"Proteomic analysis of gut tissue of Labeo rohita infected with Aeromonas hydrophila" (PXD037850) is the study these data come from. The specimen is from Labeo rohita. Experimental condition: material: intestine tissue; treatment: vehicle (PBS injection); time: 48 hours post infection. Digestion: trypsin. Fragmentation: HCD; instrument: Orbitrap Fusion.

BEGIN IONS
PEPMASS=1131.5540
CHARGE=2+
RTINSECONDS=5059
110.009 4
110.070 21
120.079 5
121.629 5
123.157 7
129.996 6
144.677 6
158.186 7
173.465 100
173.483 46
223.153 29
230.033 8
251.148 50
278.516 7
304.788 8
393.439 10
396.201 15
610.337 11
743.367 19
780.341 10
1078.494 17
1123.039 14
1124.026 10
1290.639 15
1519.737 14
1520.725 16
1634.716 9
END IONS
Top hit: HLYTLDGGDVINALC[Carbamidomethyl]FSPNR
Estimated probability: 0.90
Not ruled out: -
Mods: carbamidomethylation on C15; Calculated mass: 2261.0899 Da; Observed mass: 2261.093 Da
Peak assignments:
m/z 780.341: y6
m/z 1078.494: y9
m/z 1290.639: y11
m/z 1519.737: y14
m/z 1634.716: y15
m/z 251.148: b2
m/z 743.367: b6
m/z 396.201: b3-H2O
m/z 610.337: b5-H2O
m/z 223.153: a2
m/z 1123.039: precursor-NH3^2
m/z 110.070: immonium H
m/z 120.079: immonium F